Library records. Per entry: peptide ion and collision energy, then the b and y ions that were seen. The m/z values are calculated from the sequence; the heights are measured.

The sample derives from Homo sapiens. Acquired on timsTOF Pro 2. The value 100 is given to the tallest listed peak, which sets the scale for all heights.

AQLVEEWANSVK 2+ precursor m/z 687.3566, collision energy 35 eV
{200.103, 46} b2
{246.181, 39} y2
{313.187, 67} b3
{333.213, 18} y3
{412.255, 50} b4
{447.256, 51} y4
{518.293, 19} y5
{541.298, 37} b5
{670.341, 29} b6
{704.373, 39} y6
{833.415, 51} y7
{856.420, 6} b7
{927.457, 15} b8
{962.458, 93} y8
{1041.500, 6} b9
{1061.526, 100} y9
{1174.610, 98} y10

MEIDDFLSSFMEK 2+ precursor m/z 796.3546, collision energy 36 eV
{261.090, 96} b2
{374.174, 81} b3
{407.196, 64} y3
{489.201, 71} b4
{554.264, 63} y4
{604.228, 59} b5
{641.296, 100} y5
{728.328, 60} y6
{751.297, 71} b6
{841.412, 90} y7
{864.381, 75} b7
{988.481, 62} y8
{1103.508, 53} y9
{1218.535, 59} y10
{1331.619, 70} y11
{1460.661, 14} y12

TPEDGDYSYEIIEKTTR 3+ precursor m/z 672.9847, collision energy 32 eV
{317.680, 32} y5^2+
{328.150, 32} b3
{374.222, 36} y6^2+
{430.764, 63} y7^2+
{505.309, 40} y4
{576.817, 41} y9^2+
{615.226, 37} b6
{620.333, 37} y10^2+
{634.352, 93} y5
{701.864, 41} y11^2+
{747.436, 71} y6
{759.378, 28} y12^2+
{787.888, 31} y13^2+
{845.402, 78} y14^2+
{860.520, 33} y7
{865.321, 30} b8
{909.923, 100} y15^2+
{958.450, 37} y16^2+
{989.563, 23} y8
{1028.384, 29} b9
{1152.626, 44} y9
{1157.427, 29} b10
{1270.511, 25} b11
{1383.595, 7} b12

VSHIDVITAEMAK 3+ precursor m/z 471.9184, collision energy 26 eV
{324.167, 13} b3
{349.190, 39} y3
{437.251, 41} b4
{478.233, 13} y4
{549.270, 80} y5
{552.278, 76} b5
{650.318, 70} y6
{651.346, 100} b6
{763.402, 21} y7
{764.430, 21} b7

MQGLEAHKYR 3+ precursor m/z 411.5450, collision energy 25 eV
{302.172, 44} y4^2+
{337.690, 52} y5^2+
{338.182, 60} y2
{402.212, 100} y6^2+
{448.226, 27} b8^2+
{458.754, 81} y7^2+
{466.277, 41} y3
{487.264, 52} y8^2+
{551.294, 65} y9^2+
{603.336, 18} y4
{674.373, 49} y5
{803.416, 53} y6
{973.521, 35} y8

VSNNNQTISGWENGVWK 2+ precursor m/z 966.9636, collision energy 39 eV
{301.151, 23} b3
{415.194, 43} b4
{489.282, 24} y4
{603.325, 38} y5
{657.295, 18} b6
{732.367, 6} y6
{758.343, 20} b7
{871.427, 69} b8
{918.447, 13} y7
{958.459, 100} b9
{975.468, 7} y8
{1062.500, 29} y9
{1175.584, 9} y10
{1276.632, 7} y11
{1330.602, 24} b12
{1404.691, 7} y12

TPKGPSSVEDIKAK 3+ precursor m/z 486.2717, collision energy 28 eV
{230.168, 22} y4^2+
{327.203, 18} b3
{328.174, 16} b7^2+
{346.245, 64} y3
{352.203, 15} y6^2+
{384.224, 3} b4
{442.230, 24} b9^2+
{445.253, 29} y8^2+
{459.329, 17} y4
{481.277, 10} b5
{499.743, 18} b10^2+
{537.295, 7} y10^2+
{565.806, 22} y11^2+
{568.309, 6} b6
{574.356, 100} y5
{620.333, 12} b12^2+
{629.854, 23} y12^2+
{655.341, 97} b7
{655.851, 17} b13^2+
{678.380, 15} y13^2+
{703.398, 82} y6
{754.409, 25} b8
{802.467, 20} y7
{889.499, 21} y8
{976.531, 6} y9
{998.479, 17} b10
{1111.563, 16} b11
{1130.605, 18} y11

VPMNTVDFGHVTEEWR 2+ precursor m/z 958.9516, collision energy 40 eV
{361.198, 88} y2
{442.212, 52} b4
{490.241, 57} y3
{543.260, 73} b5
{642.328, 61} b6
{720.331, 85} y5
{757.355, 68} b7
{819.400, 29} y6
{904.423, 54} b8
{956.458, 67} y7
{961.445, 75} b9
{1013.480, 12} y8
{1098.504, 25} b10
{1160.548, 100} y9
{1197.572, 29} b11
{1275.575, 61} y10
{1374.644, 30} y11

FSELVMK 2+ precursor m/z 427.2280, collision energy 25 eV
{235.108, 6} b2
{278.153, 24} y2
{364.150, 6} b3
{377.222, 15} y3
{477.234, 5} b4
{490.306, 32} y4
{576.303, 4} b5
{619.348, 76} y5
{706.380, 100} y6

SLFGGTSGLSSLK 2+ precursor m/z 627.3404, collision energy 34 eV
{347.229, 62} y3
{348.192, 74} b3
{434.261, 38} y4
{462.235, 46} b5
{547.345, 58} y5
{604.366, 96} y6
{691.398, 100} y7
{792.446, 11} y8
{849.468, 63} y9
{906.489, 100} y10
{907.452, 33} b10
{1053.557, 97} y11

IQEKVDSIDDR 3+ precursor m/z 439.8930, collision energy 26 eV
{290.146, 28} y2
{371.193, 17} b3
{405.173, 20} y3
{410.196, 20} y7^2+
{474.243, 31} y8^2+
{518.257, 28} y4
{538.765, 32} y9^2+
{602.794, 33} y10^2+
{605.289, 100} y5
{720.316, 76} y6
{819.384, 41} y7
{947.479, 11} y8

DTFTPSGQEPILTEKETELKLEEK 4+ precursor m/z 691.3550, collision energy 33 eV
{217.082, 11} b2
{276.155, 12} y2
{364.150, 43} b3
{380.234, 22} y6^2+
{405.198, 10} y3
{465.198, 67} b4
{495.279, 12} y8^2+
{518.282, 15} y4
{559.801, 9} y9^2+
{562.251, 9} b5
{623.848, 14} y10^2+
{646.377, 13} y5
{649.283, 15} b6
{688.369, 11} y11^2+
{706.304, 18} b7
{738.893, 23} y12^2+
{759.461, 15} y6
{795.435, 24} y13^2+
{834.363, 12} b8
{851.977, 10} y14^2+
{888.504, 5} y7
{900.504, 100} y15^2+
{963.405, 24} b9
{965.025, 42} y16^2+
{989.551, 8} y8
{1029.054, 11} y17^2+
{1057.565, 36} y18^2+
{1060.458, 7} b10
{1101.081, 43} y19^2+
{1118.594, 13} y9
{1123.065, 2} b20^2+
{1149.607, 24} y20^2+
{1246.689, 11} y10
{1375.731, 2} y11
{1476.779, 6} y12
{1589.863, 8} y13